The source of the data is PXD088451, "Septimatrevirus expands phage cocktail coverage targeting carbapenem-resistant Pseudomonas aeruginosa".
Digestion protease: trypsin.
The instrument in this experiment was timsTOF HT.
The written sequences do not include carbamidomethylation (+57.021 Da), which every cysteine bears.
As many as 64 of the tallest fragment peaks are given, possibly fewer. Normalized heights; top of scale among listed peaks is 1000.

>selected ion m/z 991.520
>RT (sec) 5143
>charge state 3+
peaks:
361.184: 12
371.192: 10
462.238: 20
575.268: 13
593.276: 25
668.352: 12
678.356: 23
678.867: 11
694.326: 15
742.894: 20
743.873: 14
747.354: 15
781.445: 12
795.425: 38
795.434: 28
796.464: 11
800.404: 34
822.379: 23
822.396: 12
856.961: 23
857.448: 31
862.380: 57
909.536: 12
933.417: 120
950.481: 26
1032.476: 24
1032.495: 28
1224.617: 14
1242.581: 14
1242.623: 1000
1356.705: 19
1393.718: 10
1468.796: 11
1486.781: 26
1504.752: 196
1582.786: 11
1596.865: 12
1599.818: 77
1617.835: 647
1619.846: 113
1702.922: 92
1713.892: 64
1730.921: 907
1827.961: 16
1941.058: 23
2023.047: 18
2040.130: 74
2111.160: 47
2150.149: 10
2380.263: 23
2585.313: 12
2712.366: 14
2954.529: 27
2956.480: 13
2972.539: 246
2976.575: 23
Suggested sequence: FVNTMTQKPTVEQLIPLVADDDQELK (confidence 99%)
Mods: none
Elemental formula: C131H214N32O44S
Theoretical neutral mass: 2971.5212 Da
Neutral mass: 2971.538 Da
Order not fixed by the main ion series: F1-N3, P9-E12, D21-K26
Ions assigned: 361.184: b3, 371.192: EQL internal, 462.238: b4, 575.268: b5-H2O, 593.276: b5, 678.356: y12(2+), 694.326: b6, 743.873: b13-H2O(2+), 747.354: y6, 800.404: b14-H2O(2+), 822.379: b7, 856.961: b15-H2O(2+), 857.448: b15-NH3(2+), 862.380: y7, 933.417: y8, 950.481: b8, 1032.476: y9, 1224.617: y11-H2O, 1242.623: y11, 1468.796: y13, 1504.752: b13, 1596.865: y14, 1599.818: b14-H2O, 1617.835: b14, 1702.922: a15, 1713.892: b15-NH3, 1730.921: b15, 1827.961: b16, 1941.058: b17, 2023.047: y18, 2040.130: b18, 2111.160: b19, 2380.263: y21, 2972.539: p